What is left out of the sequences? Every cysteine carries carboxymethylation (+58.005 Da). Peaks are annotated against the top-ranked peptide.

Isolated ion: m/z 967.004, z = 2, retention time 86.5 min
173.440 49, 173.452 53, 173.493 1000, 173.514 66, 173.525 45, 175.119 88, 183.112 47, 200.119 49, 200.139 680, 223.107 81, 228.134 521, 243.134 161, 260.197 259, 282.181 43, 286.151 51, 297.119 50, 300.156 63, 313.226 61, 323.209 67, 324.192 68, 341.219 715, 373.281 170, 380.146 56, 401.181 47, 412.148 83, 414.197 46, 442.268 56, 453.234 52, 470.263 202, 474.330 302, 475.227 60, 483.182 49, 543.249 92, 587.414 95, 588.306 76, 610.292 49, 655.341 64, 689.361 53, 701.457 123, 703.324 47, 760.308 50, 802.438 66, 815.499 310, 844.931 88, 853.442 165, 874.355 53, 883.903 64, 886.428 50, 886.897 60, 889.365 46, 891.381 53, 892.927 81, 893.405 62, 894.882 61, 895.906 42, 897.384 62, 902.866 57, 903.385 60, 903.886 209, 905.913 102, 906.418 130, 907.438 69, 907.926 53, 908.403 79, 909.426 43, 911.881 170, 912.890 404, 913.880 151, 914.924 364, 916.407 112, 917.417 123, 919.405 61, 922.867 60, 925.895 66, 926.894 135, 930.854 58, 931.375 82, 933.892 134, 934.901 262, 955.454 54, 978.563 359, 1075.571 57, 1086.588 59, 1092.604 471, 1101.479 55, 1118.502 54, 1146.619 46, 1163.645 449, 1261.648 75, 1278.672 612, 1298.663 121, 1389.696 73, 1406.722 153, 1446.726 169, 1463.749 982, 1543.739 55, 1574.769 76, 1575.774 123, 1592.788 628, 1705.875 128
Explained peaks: 260.20 is y2+ +IK | 373.28 is y3+ +I | 474.33 is y4+ +T | 587.41 is y5+ +L | 701.46 is y6+ +N | 815.50 is y7+ +N | 978.56 is y8+ +Y | 1092.60 is y9+ +N | 1163.65 is y10+ +A | 1278.67 is y11+ +D | 1406.72 is y12+ +Q | 1463.75 is y13+ +G | 1592.79 is y14+ +E | 1705.88 is y15+ +L | 853.44 is y15++ | 228.13 is b2+ +NL | 341.22 is b3+ +L | 470.26 is b4+ +E | 655.34 is b6+ +GQ | 955.45 is b9+ +DAN | 1118.50 is b10+ +Y | 1075.57 is y9-NH3+ | 1146.62 is y10-NH3+ | 1261.65 is y11-NH3+ | 1389.70 is y12-NH3+ | 1446.73 is y13-NH3+ | 1574.77 is y14-H2O+ | 1575.77 is y14-NH3+ | 844.93 is y15-NH3++ | 323.21 is b3-H2O+ | 324.19 is b3-NH3+ | 453.23 is b4-NH3+ | 1101.48 is b10-NH3+ | 200.14 is a2+ | 313.23 is a3+ | 442.27 is a4+ | 243.13 is int(LE) | 300.16 is int(LEG)
First choice: NLLEGQDANYNNLTIIK
Conf.: high
PTMs: none; Molecular formula: C84H137N23O29; Monoisotopic mass: 1931.9953 Da; Backbone bonds with an ion: 14 of 16; Observed mass: 1931.993 Da; Residues whose order the peaks leave open: N1-L2, I16-K17

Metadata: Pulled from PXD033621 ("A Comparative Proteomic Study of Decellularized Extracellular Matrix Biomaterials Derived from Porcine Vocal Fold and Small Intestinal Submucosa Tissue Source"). Organism(s): Sus scrofa. Digestion enzyme: trypsin. Instrument of acquisition: Orbitrap Fusion.